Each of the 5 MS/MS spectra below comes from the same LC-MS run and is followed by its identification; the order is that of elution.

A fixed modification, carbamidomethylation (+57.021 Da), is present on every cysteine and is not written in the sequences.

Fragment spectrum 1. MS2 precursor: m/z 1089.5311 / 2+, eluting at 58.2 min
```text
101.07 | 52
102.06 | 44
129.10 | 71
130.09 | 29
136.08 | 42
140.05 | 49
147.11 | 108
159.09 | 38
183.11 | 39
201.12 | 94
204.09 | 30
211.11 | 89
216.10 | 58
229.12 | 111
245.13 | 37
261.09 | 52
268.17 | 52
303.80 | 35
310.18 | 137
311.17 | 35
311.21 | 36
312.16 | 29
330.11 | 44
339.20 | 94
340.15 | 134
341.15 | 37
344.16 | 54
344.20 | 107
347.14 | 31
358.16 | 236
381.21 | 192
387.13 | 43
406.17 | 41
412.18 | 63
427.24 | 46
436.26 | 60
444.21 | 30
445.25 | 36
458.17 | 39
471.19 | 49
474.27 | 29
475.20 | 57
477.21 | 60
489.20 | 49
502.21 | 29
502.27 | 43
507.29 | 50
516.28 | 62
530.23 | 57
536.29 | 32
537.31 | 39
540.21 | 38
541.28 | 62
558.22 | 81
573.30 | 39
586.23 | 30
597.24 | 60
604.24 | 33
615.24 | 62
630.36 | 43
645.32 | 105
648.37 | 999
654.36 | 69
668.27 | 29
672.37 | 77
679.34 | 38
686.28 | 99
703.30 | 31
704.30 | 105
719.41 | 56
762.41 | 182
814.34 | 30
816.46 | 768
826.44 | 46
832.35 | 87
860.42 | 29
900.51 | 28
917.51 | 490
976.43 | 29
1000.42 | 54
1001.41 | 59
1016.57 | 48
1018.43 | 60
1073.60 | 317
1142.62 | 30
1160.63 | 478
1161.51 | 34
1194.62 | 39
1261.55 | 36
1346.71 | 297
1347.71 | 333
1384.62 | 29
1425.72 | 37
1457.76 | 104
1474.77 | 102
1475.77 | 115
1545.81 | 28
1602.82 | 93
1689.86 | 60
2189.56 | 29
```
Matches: {"EVEMSGAQWSGVTPAPGIAYK": 0.99}
Explained intensity: 76% | Order taken from the database: E1-V2, P16-I18
Ions assigned:
| m/z | ion |
|---|---|
| 101.07 | immonium Q |
| 102.06 | a1 |
| 129.10 | y1-H2O |
| 130.09 | y1-NH3 |
| 136.08 | immonium Y |
| 147.11 | y1 |
| 159.09 | immonium W |
| 201.12 | a2 |
| 211.11 | b2-H2O |
| 216.10 | int(SGA) |
| 229.12 | b2 |
| 261.09 | int(EM) |
| 268.17 | int(PGI) |
| 310.18 | y2 |
| 339.20 | int(APGI) |
| 340.15 | b3-H2O |
| 344.16 | int(SGAQ) |
| 347.14 | int(MSGA) |
| 358.16 | b3 |
| 381.21 | y3 |
| 436.26 | int(PAPGI) |
| 471.19 | b4-H2O |
| 489.20 | b4 |
| 502.27 | int(PGIAY) |
| 507.29 | int(PAPGIA) |
| 537.31 | y11++ |
| 558.22 | b5-H2O |
| 615.24 | b6-H2O |
| 648.37 | y6 |
| 686.28 | b7-H2O |
| 704.30 | b7 |
| 719.41 | y7 |
| 814.34 | b8-H2O |
| 816.46 | y8 |
| 832.35 | b8 |
| 917.51 | y9 |
| 1000.42 | b9-H2O |
| 1001.41 | b9-NH3 |
| 1016.57 | y10 |
| 1018.43 | b9 |
| 1073.60 | y11 |
| 1142.62 | y12-H2O |
| 1160.63 | y12 |
| 1261.55 | b12 |
| 1346.71 | y13 |
| 1347.71 | y13 isotope |
| 1457.76 | y14-NH3 |
| 1474.77 | y14 |
| 1475.77 | y14 isotope |
| 1545.81 | y15 |
| 1602.82 | y16 |
| 1689.86 | y17 |

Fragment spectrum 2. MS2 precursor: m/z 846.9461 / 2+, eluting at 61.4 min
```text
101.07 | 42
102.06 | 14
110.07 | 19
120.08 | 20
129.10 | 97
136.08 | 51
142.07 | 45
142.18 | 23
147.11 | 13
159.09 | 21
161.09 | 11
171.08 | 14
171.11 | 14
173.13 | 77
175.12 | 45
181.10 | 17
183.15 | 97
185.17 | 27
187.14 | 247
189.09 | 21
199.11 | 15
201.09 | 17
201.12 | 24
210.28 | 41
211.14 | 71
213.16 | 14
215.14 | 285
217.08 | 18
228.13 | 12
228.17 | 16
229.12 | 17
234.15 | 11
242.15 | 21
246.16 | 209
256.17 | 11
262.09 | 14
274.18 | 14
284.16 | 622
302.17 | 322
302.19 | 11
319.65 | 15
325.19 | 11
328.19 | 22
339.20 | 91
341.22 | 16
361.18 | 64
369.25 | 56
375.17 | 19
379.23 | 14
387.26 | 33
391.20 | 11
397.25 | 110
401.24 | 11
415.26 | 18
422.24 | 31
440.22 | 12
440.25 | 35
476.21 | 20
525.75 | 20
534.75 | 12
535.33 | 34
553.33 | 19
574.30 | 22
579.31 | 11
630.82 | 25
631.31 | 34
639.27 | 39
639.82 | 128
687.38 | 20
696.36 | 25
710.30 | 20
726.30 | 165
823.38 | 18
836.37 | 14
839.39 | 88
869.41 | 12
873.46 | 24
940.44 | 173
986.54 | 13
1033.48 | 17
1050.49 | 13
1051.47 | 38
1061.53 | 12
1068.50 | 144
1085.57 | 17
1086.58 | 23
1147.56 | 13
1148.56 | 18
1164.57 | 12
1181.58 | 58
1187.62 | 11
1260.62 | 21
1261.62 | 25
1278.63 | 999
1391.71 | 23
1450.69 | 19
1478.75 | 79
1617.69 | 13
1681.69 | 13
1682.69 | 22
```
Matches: {"TLSIPLQTISYDDAR": 0.99}
Explained intensity: 80% | Order taken from the database: T1-L2
Ions assigned:
| m/z | ion |
|---|---|
| 101.07 | immonium Q |
| 136.08 | immonium Y |
| 173.13 | int(LS-CO) |
| 175.12 | y1 |
| 183.15 | int(IP-CO) |
| 187.14 | a2 |
| 201.12 | int(LS) |
| 211.14 | int(IP) |
| 215.14 | b2 |
| 242.15 | int(LQ) |
| 246.16 | y2 |
| 274.18 | a3 |
| 284.16 | b3-H2O |
| 302.17 | b3 |
| 339.20 | int(PLQ) |
| 361.18 | y3 |
| 387.26 | a4 |
| 397.25 | b4-H2O |
| 415.26 | b4 |
| 440.25 | int(PLQT) |
| 476.21 | y4 |
| 525.75 | y9-H2O++ |
| 534.75 | y9++ |
| 553.33 | int(PLQTI) |
| 630.82 | y11-H2O++ |
| 631.31 | y11-NH3++ |
| 639.27 | y5 |
| 639.82 | y11++ |
| 696.36 | y12++ |
| 726.30 | y6 |
| 839.39 | y7 |
| 940.44 | y8 |
| 1050.49 | y9-H2O |
| 1051.47 | y9-NH3 |
| 1068.50 | y9 |
| 1181.58 | y10 |
| 1260.62 | y11-H2O |
| 1261.62 | y11-NH3 |
| 1278.63 | y11 |
| 1391.71 | y12 |
| 1478.75 | y13 |

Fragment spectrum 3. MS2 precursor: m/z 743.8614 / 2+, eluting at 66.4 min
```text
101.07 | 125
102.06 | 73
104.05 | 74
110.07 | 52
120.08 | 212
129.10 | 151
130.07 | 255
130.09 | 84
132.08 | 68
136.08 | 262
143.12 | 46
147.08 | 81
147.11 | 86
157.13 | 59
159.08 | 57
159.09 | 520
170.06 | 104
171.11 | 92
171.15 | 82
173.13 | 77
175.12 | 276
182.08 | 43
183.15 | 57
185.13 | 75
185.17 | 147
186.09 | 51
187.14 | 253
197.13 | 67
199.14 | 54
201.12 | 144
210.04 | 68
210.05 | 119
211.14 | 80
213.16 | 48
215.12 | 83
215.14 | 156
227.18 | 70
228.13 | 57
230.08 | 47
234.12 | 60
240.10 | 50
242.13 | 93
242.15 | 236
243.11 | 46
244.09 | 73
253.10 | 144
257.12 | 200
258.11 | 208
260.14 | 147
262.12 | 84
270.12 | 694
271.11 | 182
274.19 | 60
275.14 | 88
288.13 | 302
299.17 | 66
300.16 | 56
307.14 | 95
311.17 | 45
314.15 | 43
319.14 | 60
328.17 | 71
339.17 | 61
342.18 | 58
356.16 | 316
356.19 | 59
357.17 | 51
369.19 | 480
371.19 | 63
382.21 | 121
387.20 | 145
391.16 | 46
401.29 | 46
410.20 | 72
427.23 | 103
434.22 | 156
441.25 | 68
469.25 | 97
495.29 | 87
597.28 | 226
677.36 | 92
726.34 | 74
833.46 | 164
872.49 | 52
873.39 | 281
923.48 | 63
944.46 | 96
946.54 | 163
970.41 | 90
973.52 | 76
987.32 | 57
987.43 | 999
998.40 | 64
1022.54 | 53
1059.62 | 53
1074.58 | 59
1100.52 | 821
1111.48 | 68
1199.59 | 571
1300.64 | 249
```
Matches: {"WTVINEFYCVR": 0.99}
Explained intensity: 52% | Order taken from the database: E6-F7
Ions assigned:
| m/z | ion |
|---|---|
| 102.06 | immonium E |
| 120.08 | immonium F |
| 136.08 | immonium Y |
| 159.09 | immonium W |
| 173.13 | int(TV-CO) |
| 175.12 | y1 |
| 185.17 | int(VI-CO) |
| 201.12 | int(TV) |
| 213.16 | int(VI) |
| 228.13 | int(IN) |
| 244.09 | int(NE) |
| 260.14 | a2 |
| 270.12 | b2-H2O |
| 274.19 | y2 |
| 288.13 | b2 |
| 369.19 | b3-H2O |
| 387.20 | b3 |
| 391.16 | int(NEF) |
| 434.22 | y3 |
| 597.28 | y4 |
| 726.34 | b6-NH3 |
| 873.39 | y6 |
| 970.41 | y7-NH3 |
| 987.43 | y7 |
| 1100.52 | y8 |
| 1199.59 | y9 |
| 1300.64 | y10 |

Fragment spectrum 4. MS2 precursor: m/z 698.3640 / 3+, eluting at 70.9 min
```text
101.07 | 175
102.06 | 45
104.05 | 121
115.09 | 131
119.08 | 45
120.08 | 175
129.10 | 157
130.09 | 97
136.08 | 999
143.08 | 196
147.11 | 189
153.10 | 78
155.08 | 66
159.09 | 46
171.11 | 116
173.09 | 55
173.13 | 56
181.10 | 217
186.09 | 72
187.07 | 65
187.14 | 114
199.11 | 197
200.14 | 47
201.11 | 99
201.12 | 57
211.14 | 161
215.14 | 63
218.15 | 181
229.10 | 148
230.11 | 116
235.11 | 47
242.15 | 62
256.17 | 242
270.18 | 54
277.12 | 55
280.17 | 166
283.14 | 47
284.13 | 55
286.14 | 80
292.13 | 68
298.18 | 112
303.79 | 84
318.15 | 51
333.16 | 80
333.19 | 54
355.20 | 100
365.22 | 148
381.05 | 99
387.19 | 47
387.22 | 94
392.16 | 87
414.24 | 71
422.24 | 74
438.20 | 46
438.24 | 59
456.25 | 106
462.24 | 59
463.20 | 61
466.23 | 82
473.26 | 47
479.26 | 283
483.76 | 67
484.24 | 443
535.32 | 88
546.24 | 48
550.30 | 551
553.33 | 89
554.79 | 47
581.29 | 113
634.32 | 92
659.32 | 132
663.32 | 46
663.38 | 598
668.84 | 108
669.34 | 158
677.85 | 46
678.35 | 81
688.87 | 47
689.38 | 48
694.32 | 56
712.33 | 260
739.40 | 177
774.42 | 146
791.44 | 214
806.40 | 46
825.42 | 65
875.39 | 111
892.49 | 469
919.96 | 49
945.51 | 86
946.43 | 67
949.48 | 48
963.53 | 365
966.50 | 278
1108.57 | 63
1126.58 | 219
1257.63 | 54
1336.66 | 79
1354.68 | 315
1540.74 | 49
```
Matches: {"AALPTVGEPMYATQLANFAK": 0.99}
Explained intensity: 77% | Order taken from the database: P4-V6, G7-E8
Ions assigned:
| m/z | ion |
|---|---|
| 101.07 | immonium Q |
| 102.06 | immonium E |
| 104.05 | immonium M |
| 115.09 | a2 |
| 120.08 | immonium F |
| 129.10 | y1-H2O |
| 130.09 | y1-NH3 |
| 136.08 | immonium Y |
| 143.08 | b2 |
| 147.11 | y1 |
| 155.08 | int(AT-H2O) |
| 171.11 | int(PT-CO) |
| 173.09 | int(AT) |
| 181.10 | int(PT-H2O) |
| 186.09 | int(AN) |
| 187.07 | int(GE) |
| 199.11 | int(PT) |
| 200.14 | y2-H2O |
| 201.11 | int(PM-CO) |
| 201.12 | y2-NH3 |
| 211.14 | int(LP) |
| 218.15 | y2 |
| 229.10 | int(PM) |
| 230.11 | int(TQ) |
| 235.11 | int(YA) |
| 242.15 | int(QL) |
| 256.17 | b3 |
| 280.17 | int(PTV-H2O) |
| 284.13 | int(GEP) |
| 286.14 | int(VGE) |
| 298.18 | int(PTV) |
| 333.16 | int(ANF) |
| 355.20 | int(PTVG) |
| 365.22 | y3 |
| 392.16 | int(PMY) |
| 414.24 | int(ATQL) |
| 438.24 | y8-NH3++ |
| 462.24 | y4-NH3 |
| 463.20 | int(PMYA) |
| 473.26 | y9-H2O++ |
| 479.26 | y4 |
| 484.24 | int(PTVGE) |
| 535.32 | b6-H2O |
| 550.30 | y5 |
| 553.33 | b6 |
| 554.79 | y10-H2O++ |
| 581.29 | int(PTVGEP) |
| 663.38 | y6 |
| 668.84 | y12-H2O++ |
| 669.34 | y12-H2O++ isotope |
| 677.85 | y12++ |
| 739.40 | b8 |
| 774.42 | y7-NH3 |
| 791.44 | y7 |
| 892.49 | y8 |
| 945.51 | y9-H2O |
| 949.48 | b10-H2O |
| 963.53 | y9 |
| 1108.57 | y10-H2O |
| 1126.58 | y10 |
| 1257.63 | y11 |
| 1354.68 | y12 |
| 1540.74 | y14 |

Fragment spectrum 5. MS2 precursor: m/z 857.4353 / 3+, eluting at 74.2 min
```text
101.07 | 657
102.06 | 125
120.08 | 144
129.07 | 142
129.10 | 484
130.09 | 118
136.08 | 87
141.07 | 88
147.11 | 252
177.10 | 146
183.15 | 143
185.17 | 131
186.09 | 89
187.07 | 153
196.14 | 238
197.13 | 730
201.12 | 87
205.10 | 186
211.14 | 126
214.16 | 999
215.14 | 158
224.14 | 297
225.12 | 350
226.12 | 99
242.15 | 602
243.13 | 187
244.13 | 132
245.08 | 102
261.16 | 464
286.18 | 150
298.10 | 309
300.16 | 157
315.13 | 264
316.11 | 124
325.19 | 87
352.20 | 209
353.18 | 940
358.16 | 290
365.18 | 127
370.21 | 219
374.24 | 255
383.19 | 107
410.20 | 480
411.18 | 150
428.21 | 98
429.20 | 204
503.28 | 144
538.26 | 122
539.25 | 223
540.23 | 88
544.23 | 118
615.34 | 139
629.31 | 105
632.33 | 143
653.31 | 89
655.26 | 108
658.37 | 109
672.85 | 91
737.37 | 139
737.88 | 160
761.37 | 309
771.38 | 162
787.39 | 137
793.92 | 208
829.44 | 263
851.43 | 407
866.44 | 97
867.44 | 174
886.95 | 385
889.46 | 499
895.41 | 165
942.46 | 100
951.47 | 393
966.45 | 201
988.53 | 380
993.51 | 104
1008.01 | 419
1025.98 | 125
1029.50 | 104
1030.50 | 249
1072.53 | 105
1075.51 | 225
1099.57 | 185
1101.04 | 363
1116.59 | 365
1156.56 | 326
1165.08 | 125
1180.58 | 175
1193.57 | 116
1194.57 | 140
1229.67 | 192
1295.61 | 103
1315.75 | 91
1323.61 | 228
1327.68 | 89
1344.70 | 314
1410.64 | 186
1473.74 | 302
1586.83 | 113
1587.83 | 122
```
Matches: {"QLQGELEDALEDIQVKEEELNK": 0.99}
Explained intensity: 74% | Order taken from the database: Q1-L2
Ions assigned:
| m/z | ion |
|---|---|
| 101.07 | a1 |
| 102.06 | immonium E |
| 129.10 | y1-H2O |
| 130.09 | y1-NH3 |
| 147.11 | y1 |
| 186.09 | int(QG) |
| 187.07 | int(GE) |
| 214.16 | a2 |
| 215.14 | int(EL-CO) |
| 224.14 | b2-H2O |
| 225.12 | b2-NH3 |
| 242.15 | b2 |
| 243.13 | int(EL) |
| 244.13 | y2-NH3 |
| 245.08 | int(ED) |
| 261.16 | y2 |
| 298.10 | int(EDA-H2O) |
| 300.16 | int(GEL) |
| 315.13 | int(QGE) |
| 316.11 | int(EDA) |
| 352.20 | b3-H2O |
| 353.18 | b3-NH3 |
| 358.16 | int(LED) |
| 370.21 | b3 |
| 374.24 | y3 |
| 410.20 | b4-NH3 |
| 428.21 | int(LQGE) |
| 429.20 | int(GELE) |
| 503.28 | y4 |
| 538.26 | b5-H2O |
| 539.25 | b5-NH3 |
| 615.34 | y10++ |
| 632.33 | y5 |
| 672.85 | y11++ |
| 737.37 | y12++ |
| 737.88 | y12++ isotope |
| 761.37 | y6 |
| 793.92 | y13++ |
| 829.44 | y14++ |
| 851.43 | parent-H2O+++ |
| 886.95 | y15++ |
| 889.46 | y7 |
| 895.41 | b8-H2O |
| 942.46 | y16-H2O++ |
| 951.47 | y16++ |
| 966.45 | b9-H2O |
| 988.53 | y8 |
| 1008.01 | y17++ |
| 1072.53 | y18++ |
| 1099.57 | y9-NH3 |
| 1101.04 | y19++ |
| 1116.59 | y9 |
| 1156.56 | y20-NH3++ |
| 1165.08 | y20++ |
| 1229.67 | y10 |
| 1323.61 | b12-H2O |
| 1327.68 | y11-NH3 |
| 1344.70 | y11 |
| 1473.74 | y12 |
| 1586.83 | y13 |
| 1587.83 | y13 isotope |

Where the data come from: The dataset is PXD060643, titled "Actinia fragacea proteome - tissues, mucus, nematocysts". Taxon: Actinia fragacea. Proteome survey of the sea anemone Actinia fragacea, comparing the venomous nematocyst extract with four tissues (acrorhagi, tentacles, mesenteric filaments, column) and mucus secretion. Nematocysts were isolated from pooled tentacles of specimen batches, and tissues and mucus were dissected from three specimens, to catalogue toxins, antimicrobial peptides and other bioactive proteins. The protease here was trypsin. Instrument and fragmentation method: Q Exactive HF, HCD.